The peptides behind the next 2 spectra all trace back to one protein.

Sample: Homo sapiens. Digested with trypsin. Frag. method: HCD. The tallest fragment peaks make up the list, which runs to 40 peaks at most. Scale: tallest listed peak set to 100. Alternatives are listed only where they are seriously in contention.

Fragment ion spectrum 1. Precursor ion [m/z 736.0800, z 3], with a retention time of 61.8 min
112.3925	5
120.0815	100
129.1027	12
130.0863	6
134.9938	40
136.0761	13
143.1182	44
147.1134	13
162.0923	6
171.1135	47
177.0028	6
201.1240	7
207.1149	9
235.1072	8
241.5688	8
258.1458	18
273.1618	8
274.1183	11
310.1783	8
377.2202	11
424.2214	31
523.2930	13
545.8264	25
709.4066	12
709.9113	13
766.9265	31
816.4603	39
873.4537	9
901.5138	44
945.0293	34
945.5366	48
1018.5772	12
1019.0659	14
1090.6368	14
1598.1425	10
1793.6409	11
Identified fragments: 147.1134 [y1] | 310.1783 [y2] | 424.2214 [y4] | 523.2930 [y5] | 1090.6368 [y10] | 545.8264 [y10++] | 709.4066 [y13++] | 766.9265 [y14++] | 816.4603 [y15++] | 901.5138 [y17++] | 945.0293 [y18++] | 1018.5772 [y19++] | 171.1135 [b2] | 129.1027 [y1-H2O] | 130.0863 [y1-NH3] | 143.1182 [a2] | 207.1149 [internal-FS-CO] | 235.1072 [internal-FS] | 258.1458 [internal-SGL] | 120.0815 [immonium F] | 136.0761 [immonium Y] | 709.9113 [y13++ iso1] | 945.5366 [y18++ iso1]
Best hit: VAFSGLVDIVDIRNALVGGYK
Estimated confidence: near certain

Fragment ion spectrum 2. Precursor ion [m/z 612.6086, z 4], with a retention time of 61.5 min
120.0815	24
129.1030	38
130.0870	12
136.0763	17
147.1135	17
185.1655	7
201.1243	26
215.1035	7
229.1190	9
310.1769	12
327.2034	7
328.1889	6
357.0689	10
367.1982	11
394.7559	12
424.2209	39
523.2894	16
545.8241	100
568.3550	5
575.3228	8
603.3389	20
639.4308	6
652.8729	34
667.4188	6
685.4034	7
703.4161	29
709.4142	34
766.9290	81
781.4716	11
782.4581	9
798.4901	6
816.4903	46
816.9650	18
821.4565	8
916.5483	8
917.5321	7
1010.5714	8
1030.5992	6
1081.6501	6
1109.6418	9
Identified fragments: 147.1135 [y1] | 310.1769 [y2] | 367.1982 [y3] | 424.2209 [y4] | 523.2894 [y5] | 821.4565 [y8] | 545.8241 [y10++] | 603.3389 [y11++] | 652.8729 [y12++] | 709.4142 [y13++] | 766.9290 [y14++] | 703.4161 [b7] | 1030.5992 [b10] | 129.1030 [y1-H2O] | 130.0870 [y1-NH3] | 685.4034 [b7-H2O] | 798.4901 [b8-H2O] | 201.1243 [internal-DI-CO] | 215.1035 [internal-VD] | 229.1190 [internal-DI] | 327.2034 [internal-LVGG] | 328.1889 [internal-LVD] | 120.0815 [immonium F] | 136.0763 [immonium Y]
Best hit: IKVAFSGLVDIVDIRNALVGGYK
Estimated confidence: near certain

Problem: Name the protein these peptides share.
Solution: Peroxisomal succinyl-coenzyme A thioesterase (ACOT4, Q8N9L9).

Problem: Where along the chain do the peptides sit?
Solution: IKVAFSGLVDIVDIRNALVGGYK (282-304), VAFSGLVDIVDIRNALVGGYK (284-304).

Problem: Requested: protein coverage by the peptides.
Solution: They cover 5% of the protein, 23 of its 421 residues.